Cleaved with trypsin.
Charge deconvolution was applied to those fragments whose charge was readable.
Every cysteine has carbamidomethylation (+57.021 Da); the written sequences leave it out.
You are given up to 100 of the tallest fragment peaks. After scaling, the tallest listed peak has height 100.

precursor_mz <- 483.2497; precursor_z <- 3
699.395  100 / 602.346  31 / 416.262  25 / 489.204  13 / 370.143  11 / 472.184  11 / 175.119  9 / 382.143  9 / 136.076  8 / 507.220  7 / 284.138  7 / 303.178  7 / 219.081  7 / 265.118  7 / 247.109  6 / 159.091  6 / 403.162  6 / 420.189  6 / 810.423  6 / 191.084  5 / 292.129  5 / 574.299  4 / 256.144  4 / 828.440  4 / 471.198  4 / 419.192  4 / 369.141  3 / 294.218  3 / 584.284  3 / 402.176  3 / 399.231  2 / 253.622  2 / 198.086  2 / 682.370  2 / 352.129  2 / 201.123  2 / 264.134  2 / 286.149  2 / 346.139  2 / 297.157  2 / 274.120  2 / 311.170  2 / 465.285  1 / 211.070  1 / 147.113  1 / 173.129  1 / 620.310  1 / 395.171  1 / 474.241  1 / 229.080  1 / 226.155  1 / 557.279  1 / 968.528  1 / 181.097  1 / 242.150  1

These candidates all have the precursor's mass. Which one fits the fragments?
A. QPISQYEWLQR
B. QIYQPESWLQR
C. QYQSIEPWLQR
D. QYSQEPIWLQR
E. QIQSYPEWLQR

Answer: C, QYQSIEPWLQR.

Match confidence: firm
Interpreted peaks:
y1: 175.119
y2: 303.178
y3: 416.262
y4: 602.346
y5: 699.395
y6: 828.440
b2: 292.129
b3: 420.189
b4: 507.220
b5: 620.310
y2-NH3: 286.149
y3-NH3: 399.231
y5-NH3: 682.370
y6-H2O: 810.423
b2-H2O: 274.120
b3-H2O: 402.176
b3-NH3: 403.162
b4-H2O: 489.204
a2: 264.134
int SI-CO: 173.129
int SI: 201.123
int LQ: 242.150
int PW-CO: 256.144
int PW: 284.138
Y immonium: 136.076
W immonium: 159.091